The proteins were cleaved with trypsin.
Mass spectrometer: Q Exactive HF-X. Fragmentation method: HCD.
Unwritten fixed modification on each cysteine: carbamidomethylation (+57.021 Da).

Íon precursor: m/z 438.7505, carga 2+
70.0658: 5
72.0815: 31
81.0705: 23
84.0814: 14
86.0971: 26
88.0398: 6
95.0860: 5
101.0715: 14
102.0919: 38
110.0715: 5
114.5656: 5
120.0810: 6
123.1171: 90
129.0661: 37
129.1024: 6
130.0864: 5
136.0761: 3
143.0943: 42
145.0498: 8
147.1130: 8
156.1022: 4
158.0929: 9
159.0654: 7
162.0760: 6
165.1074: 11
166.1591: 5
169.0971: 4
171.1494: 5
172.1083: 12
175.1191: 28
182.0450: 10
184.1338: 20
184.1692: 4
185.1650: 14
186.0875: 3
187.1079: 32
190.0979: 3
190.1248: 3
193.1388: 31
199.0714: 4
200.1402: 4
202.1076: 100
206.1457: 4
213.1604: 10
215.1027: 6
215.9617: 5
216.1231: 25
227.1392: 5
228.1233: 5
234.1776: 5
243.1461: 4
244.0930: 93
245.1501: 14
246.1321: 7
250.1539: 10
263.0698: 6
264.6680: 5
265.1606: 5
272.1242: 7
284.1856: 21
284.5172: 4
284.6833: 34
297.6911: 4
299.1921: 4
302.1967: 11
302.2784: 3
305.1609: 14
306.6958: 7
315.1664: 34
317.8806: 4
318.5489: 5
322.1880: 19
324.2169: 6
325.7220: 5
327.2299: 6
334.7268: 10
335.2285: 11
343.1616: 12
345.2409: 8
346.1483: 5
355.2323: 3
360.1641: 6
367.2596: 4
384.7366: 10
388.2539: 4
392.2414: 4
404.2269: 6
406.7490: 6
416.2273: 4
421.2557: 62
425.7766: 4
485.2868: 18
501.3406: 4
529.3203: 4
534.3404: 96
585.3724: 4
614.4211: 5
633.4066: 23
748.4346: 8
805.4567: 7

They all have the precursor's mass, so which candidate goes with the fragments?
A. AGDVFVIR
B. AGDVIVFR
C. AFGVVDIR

Option B. Matched ions (b and y): 8 for A, 10 for B and 2 for C.

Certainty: secure
Peak labels: 534.3404 y4, 244.0930 b3, 421.2557 y3, 129.0661 b2, 315.1664 a4, 72.0815 imm. V, 175.1191 y1, 86.0971 imm. L/I, 633.4066 y5, 322.1880 y2, 305.1609 y2-NH3, 101.0715 a2, 343.1616 b4, 158.0929 y1-NH3, 748.4346 y6, 805.4567 y7, 272.1242 GDV internal, 88.0398 imm. D, 404.2269 y3-NH3, 120.0810 imm. F